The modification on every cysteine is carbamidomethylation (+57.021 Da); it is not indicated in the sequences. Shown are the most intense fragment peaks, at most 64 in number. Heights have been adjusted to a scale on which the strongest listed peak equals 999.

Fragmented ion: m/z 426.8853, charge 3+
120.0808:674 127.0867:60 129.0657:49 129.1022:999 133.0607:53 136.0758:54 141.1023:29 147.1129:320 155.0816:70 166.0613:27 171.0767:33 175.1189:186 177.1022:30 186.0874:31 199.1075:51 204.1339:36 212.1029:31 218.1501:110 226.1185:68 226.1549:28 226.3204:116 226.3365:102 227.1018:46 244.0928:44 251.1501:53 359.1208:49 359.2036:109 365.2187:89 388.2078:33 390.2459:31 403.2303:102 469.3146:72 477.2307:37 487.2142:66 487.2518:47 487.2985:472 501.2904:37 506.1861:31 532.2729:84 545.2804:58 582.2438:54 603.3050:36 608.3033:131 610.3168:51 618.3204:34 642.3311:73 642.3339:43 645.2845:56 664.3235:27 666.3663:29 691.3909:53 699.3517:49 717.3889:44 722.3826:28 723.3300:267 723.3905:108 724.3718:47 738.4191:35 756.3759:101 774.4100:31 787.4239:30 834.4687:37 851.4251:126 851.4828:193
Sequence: KDSEQGFPSRK, 0.98
PTMs: none; Elemental formula: C54H87N17O19; Precursor error: -1.8 ppm; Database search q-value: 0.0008; Protein match: Protein piccolo (Pclo, Q9JKS6); Location: 1428-1438; Taxon: Rattus norvegicus
What each peak is: 120.0808: Imm-F; 129.1022: y1-H2O+; 147.1129: y1+; 226.1185: b2-H2O+; 227.1018: b2-NH3+; 390.2459: y3+; 487.2985: y4+; 645.2845: b6+; 691.3909: y6+
Probable second peptide in the scan: KDGADFAK [z=2] - 218.1501: y2+; 365.2187: y3+; 487.2142: b5+; 608.3033: y6+; 723.3300: y7+

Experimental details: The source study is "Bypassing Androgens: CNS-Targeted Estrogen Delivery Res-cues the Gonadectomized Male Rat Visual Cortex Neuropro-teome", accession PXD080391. This sample is of Rattus norvegicus origin. The sample: strain: Brown Norway; material: visual cortex. Proteins were proteolysed with trypsin. Mass spectrometer used: Orbitrap Exploris 480.